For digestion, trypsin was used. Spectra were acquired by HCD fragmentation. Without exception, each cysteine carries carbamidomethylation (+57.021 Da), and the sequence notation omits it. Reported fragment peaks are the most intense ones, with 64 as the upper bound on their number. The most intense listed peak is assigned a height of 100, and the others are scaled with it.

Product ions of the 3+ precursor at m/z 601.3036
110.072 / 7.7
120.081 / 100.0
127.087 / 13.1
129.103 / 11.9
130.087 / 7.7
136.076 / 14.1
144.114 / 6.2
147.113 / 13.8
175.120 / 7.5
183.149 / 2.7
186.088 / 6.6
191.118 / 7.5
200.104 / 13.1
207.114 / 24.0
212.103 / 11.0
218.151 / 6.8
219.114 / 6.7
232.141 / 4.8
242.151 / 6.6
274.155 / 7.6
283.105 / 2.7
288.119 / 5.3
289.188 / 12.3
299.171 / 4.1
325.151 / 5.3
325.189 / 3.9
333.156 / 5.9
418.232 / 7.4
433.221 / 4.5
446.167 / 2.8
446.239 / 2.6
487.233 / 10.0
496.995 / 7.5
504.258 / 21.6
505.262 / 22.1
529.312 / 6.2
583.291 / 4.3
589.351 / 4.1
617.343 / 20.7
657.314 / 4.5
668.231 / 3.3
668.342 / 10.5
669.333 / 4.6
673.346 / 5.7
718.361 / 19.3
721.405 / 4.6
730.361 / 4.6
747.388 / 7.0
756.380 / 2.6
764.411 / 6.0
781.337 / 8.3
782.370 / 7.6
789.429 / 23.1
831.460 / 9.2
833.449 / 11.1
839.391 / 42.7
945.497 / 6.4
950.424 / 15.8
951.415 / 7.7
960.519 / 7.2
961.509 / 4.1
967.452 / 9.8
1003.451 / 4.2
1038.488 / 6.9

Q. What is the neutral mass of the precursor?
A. Neutral mass: 1800.889 Da; formula: (m/z − 1.00728) × 3.

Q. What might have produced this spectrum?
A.
1. [Carbamyl]-KFNALFAQGNYSEAAK (prob. 0.99)

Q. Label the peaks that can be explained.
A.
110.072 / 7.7 ?
120.081 / 100.0 imm(F)
127.087 / 13.1 ?
129.103 / 11.9 y1-H2O
130.087 / 7.7 y1-NH3
136.076 / 14.1 imm(Y)
144.114 / 6.2 a1
147.113 / 13.8 y1
175.120 / 7.5 ?
183.149 / 2.7 ?
186.088 / 6.6 internal NA
191.118 / 7.5 internal FA-CO
200.104 / 13.1 internal AQ
207.114 / 24.0 ?
212.103 / 11.0 ?
218.151 / 6.8 y2
219.114 / 6.7 internal FA
232.141 / 4.8 ?
242.151 / 6.6 ?
274.155 / 7.6 ?
283.105 / 2.7 ?
288.119 / 5.3 internal SEA
289.188 / 12.3 y3
299.171 / 4.1 internal NAL
325.151 / 5.3 ?
325.189 / 3.9 ?
333.156 / 5.9 internal FNA
418.232 / 7.4 y4
433.221 / 4.5 b3
446.167 / 2.8 ?
446.239 / 2.6 internal FNAL
487.233 / 10.0 b4-NH3
496.995 / 7.5 ?
504.258 / 21.6 b4
505.262 / 22.1 y5
529.312 / 6.2 ?
583.291 / 4.3 ?
589.351 / 4.1 a5
617.343 / 20.7 b5
657.314 / 4.5 ?
668.231 / 3.3 ?
668.342 / 10.5 ?
669.333 / 4.6 ?
673.346 / 5.7 ?
718.361 / 19.3 ?
721.405 / 4.6 ?
730.361 / 4.6 ?
747.388 / 7.0 b6-NH3
756.380 / 2.6 ?
764.411 / 6.0 b6
781.337 / 8.3 ?
782.370 / 7.6 y7
789.429 / 23.1 ?
831.460 / 9.2 ?
833.449 / 11.1 ?
839.391 / 42.7 y8
945.497 / 6.4 b8-H2O
950.424 / 15.8 y9-NH3
951.415 / 7.7 ?
960.519 / 7.2 ?
961.509 / 4.1 ?
967.452 / 9.8 y9
1003.451 / 4.2 ?
1038.488 / 6.9 y10

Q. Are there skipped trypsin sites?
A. Number missed: 1, directly after K1.

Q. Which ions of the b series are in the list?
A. b3, b4, b5 and b6.